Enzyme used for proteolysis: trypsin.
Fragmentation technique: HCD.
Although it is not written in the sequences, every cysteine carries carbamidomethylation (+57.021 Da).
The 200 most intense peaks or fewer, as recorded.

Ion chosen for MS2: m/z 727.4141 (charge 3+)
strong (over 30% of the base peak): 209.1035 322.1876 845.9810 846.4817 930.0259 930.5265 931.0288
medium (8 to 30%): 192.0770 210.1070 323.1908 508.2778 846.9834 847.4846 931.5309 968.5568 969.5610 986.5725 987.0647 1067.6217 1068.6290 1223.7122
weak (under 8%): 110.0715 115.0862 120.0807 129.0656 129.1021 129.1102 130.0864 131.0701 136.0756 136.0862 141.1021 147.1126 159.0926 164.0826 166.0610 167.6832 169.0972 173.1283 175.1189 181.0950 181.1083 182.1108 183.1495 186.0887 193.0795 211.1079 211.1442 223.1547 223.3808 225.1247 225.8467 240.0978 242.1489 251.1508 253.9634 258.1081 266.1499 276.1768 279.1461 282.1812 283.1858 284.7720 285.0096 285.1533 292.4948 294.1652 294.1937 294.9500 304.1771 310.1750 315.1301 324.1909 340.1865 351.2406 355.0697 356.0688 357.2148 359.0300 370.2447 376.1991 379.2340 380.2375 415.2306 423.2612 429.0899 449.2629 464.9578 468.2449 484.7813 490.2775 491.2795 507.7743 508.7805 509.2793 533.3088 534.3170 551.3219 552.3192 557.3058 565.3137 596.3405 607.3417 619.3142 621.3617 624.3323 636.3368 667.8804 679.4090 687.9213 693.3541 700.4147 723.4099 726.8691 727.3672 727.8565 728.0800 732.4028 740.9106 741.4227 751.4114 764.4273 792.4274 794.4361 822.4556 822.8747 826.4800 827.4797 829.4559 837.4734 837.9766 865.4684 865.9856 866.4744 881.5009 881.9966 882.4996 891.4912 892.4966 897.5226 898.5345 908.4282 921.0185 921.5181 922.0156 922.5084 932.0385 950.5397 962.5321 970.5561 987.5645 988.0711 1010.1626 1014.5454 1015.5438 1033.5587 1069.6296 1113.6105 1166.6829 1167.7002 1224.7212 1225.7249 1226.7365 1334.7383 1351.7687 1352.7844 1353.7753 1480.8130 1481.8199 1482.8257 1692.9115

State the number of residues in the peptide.
20 residues.

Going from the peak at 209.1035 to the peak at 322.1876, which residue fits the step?
Subtraction gives 113.0841, which matches the residue mass of leucine or isoleucine (L/I) (113.0841).

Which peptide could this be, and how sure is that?
AHIPAPLEQGVVAAFKQLYK
Chance of being right: 0.99

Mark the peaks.
  209.1035 b2
  322.1876 b3
  930.5265 y17(2+) iso1
  930.0259 y17(2+)
  846.4817 y15(2+) iso1
  931.0288 y17(2+) iso2
  845.9810 y15(2+)
  846.9834 y15(2+) iso2
  968.5568 y8
  1067.6217 y9
  323.1908 b3 iso1
  931.5309 y17(2+) iso3
  986.5725 y18(2+)
  1223.7122 y11
  210.1070 b2 iso1
  1068.6290 y9 iso1
  508.2778 int(PAPLE)
  969.5610 y8 iso1
  847.4846 y15(2+) iso3
  897.5226 y7
  1224.7212 y11 iso1
  340.1865 int(PLE)
  181.1083 a2
  881.9966 y16(2+) iso1
  1014.5454 b10
  826.4800 y6
  534.3170 y9(2+)
  310.1750 y2
  490.2775 b5
  468.2449 int(PLEQ)
  679.4090 y5
  1351.7687 y12
  881.5009 y16(2+)
  507.7743 b10(2+)
  551.3219 y4
  211.1442 int(IP)
  304.1771 b3-H2O
  379.2340 int(IPAP)
  110.0715 H immonium
  183.1495 int(IP-CO)
  129.1021 y1-H2O
  1480.8130 y13
  1069.6296 y9 iso2
  636.3368 int(PAPLEQ)
  827.4797 y6 iso1
  169.0972 int(PA)
  533.3088 y4-H2O
  1481.8199 y13 iso1
  837.4734 y15-NH3(2+)
  882.4996 y16(2+) iso2
  147.1126 y1
  922.0156 y17-NH3(2+) iso1
  970.5561 y8 iso2
  921.5181 y17-NH3(2+)
  624.3323 int(PLEQGV)
  740.9106 y13(2+)
  557.3058 b11(2+)
  700.4147 b7
  1015.5438 b10 iso1
  1113.6105 b11
  1225.7249 y11 iso2
  1334.7383 y12-NH3
  423.2612 y3
  141.1021 int(PA-CO)
  136.0756 Y immonium
  509.2793 int(PAPLE) iso1
  829.4559 b8
  266.1499 int(PAP)
  1482.8257 y13 iso2
  415.2306 b8(2+)
  1166.6829 y10
  837.9766 y15-NH3(2+) iso1
  120.0807 F immonium
  251.1508 int(HI)
  751.4114 b15(2+)
  223.1547 int(HI-CO)
  242.1489 int(QL)
  370.2447 int(KQL)
  491.2795 b5 iso1
  294.1937 a3
  294.1652 b6(2+)
  130.0864 y1-NH3
  732.4028 y13-NH3(2+)
  1226.7365 y11 iso3
  282.1812 int(IPA)
  921.0185 y17-H2O(2+)
  484.7813 y8(2+)
  667.8804 y12-NH3(2+)
  324.1909 b3 iso2
  380.2375 int(IPAP) iso1
  449.2629 y7(2+)
  258.1081 int(EQ)
  186.0887 int(QG)
  285.1533 int(QGV)
  315.1301 int(EQG)
  240.0978 int(EQ-H2O)
  211.1079 b2 iso2
  182.1108 a2 iso1

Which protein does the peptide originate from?
Tigger transposable element-derived protein 5 (TIGD5, Q53EQ6), residues 411 to 430.